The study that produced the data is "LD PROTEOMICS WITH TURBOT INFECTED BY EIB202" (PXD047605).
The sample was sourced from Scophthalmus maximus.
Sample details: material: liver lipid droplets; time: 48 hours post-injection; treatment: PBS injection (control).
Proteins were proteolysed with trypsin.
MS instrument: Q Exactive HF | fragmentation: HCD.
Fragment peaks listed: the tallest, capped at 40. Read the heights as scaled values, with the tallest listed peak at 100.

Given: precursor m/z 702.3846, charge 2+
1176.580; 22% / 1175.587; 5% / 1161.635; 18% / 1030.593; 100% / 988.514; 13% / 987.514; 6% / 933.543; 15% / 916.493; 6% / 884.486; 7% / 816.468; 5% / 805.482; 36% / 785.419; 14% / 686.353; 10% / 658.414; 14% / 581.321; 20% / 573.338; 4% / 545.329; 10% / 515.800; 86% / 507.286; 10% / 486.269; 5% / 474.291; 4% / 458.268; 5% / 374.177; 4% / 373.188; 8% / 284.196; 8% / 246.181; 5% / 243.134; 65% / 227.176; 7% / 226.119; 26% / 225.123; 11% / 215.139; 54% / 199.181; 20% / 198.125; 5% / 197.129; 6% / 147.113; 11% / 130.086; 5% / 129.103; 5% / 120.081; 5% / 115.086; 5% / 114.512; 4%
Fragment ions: y1 = 147.113; y2 = 246.181; y4 = 474.291; y5 = 545.329; y6 = 658.414; y7 = 805.482; y8 = 933.543; y9 = 1030.593; y9^2+ = 515.800; y10 = 1161.635; y10^2+ = 581.321; b2 = 243.134; b3 = 374.177; y1-H2O = 129.103; y1-NH3 = 130.086; y8-H2O^2+ = 458.268; y9-NH3^2+ = 507.286; b2-H2O = 225.123; a2 = 215.139; PQ-CO internal = 198.125; PQ internal = 226.119; PQF internal = 373.188; PQFL internal = 486.269; PQFLAE internal = 686.353; Imm-F = 120.081
Top candidate: EIMPQFLAEVVK (prob. 0.99)
Modifications: none
Share of listed intensity explained: 80%
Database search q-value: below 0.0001
Order not fixed by the main ion series: E1-I2, E9-V10